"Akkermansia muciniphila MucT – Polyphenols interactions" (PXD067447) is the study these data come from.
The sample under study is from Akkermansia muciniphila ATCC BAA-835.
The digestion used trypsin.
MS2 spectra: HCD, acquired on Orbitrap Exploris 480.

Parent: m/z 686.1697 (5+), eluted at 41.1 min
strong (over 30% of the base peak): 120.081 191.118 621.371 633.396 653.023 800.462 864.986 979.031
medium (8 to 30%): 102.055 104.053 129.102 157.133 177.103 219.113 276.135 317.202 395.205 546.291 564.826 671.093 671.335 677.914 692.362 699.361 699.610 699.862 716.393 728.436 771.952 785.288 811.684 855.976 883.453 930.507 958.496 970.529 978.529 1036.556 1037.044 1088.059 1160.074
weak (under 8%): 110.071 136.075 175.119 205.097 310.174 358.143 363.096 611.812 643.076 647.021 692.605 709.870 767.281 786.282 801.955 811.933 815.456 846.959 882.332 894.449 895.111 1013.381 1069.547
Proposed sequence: ALKELADAAERLAMTSSEHHKYDILPILYK, probability 0.60
Identified fragments: 633.396 y5 | 129.102 y1-H2O | 104.053 Imm-M | 102.055 Imm-E | 692.362 y17 3+ | 317.202 y5 2+ | 157.133 a2 | 110.071 Imm-H | 136.075 Imm-Y | 310.174 y2 | 894.449 b24 3+